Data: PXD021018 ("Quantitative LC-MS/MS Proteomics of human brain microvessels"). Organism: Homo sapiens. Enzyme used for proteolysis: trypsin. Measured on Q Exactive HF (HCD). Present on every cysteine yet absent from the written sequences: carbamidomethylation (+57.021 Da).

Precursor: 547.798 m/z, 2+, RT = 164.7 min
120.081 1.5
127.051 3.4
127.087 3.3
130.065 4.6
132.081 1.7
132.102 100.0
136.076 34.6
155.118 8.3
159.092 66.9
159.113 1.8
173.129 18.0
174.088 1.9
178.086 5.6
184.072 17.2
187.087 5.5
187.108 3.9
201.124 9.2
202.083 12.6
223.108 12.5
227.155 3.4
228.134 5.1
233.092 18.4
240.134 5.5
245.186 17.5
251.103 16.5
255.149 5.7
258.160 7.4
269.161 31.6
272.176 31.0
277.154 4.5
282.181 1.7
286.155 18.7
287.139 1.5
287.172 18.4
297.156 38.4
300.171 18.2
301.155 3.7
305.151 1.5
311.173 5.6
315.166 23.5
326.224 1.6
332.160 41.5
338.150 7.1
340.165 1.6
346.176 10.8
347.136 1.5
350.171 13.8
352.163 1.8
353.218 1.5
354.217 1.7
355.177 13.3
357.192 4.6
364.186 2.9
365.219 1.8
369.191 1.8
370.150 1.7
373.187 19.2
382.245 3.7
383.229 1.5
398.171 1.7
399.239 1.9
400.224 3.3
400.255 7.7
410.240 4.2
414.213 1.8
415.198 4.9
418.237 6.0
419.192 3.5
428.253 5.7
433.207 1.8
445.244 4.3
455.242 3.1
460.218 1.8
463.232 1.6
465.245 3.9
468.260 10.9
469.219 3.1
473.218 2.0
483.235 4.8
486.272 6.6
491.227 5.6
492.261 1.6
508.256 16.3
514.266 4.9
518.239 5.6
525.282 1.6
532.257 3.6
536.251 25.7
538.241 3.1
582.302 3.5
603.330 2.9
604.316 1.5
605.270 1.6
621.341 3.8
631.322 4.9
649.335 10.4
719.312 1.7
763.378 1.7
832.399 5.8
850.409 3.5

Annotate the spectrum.
y1 at 132.102, y2 at 245.186, b2 at 251.103, b3 at 350.171, b4 at 536.251, b5 at 649.335, b7 at 763.378, b8 at 850.409, y5-H2O at 428.253, b2-H2O at 233.092, b3-H2O at 332.160, b4-H2O at 518.239, b5-H2O at 631.322, b8-H2O at 832.399, a2 at 223.108, a4 at 508.256, a5 at 621.341, int SV-CO at 159.113, int SI-CO at 173.129, int GGS-H2O at 184.072, int SV at 187.108, int SI at 201.124, int GGS at 202.083, int IGG at 228.134, int VW-CO at 258.160, int WI-CO at 272.176, int VW at 286.155, int WI at 300.171, int IGGS at 315.166, int SVW-H2O at 355.177, int WIG at 357.192, int SVW at 373.187, int VWI at 399.239, int WIGG at 414.213, int SVWI at 486.272, Y immonium at 136.076, W immonium at 159.092

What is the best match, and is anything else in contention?
YSVWIGGSIL (0.99)

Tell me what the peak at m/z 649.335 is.
The peak at m/z 649.335 comes from b5, that is, the first 5 residues (YSVWI), charge 1+.